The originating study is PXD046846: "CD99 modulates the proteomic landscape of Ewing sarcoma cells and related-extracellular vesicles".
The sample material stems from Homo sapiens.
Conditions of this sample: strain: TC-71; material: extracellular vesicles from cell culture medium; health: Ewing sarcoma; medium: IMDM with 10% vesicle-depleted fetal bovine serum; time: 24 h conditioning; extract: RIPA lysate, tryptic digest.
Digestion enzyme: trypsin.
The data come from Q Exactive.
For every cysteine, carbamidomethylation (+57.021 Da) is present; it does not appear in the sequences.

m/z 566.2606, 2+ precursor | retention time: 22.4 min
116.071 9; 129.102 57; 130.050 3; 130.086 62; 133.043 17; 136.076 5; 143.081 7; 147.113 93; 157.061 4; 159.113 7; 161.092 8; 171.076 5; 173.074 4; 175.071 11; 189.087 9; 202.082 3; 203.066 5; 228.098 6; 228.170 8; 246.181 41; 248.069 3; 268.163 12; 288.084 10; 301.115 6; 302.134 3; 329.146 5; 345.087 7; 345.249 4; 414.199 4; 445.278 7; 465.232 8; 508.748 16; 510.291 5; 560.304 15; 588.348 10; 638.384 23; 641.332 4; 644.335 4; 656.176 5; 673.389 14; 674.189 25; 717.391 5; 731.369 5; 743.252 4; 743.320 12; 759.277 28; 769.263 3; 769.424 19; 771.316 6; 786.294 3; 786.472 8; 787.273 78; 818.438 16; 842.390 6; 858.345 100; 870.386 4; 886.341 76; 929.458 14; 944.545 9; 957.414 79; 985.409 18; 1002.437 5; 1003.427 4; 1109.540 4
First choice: no peptide assigned
Measured neutral mass: 1130.507 Da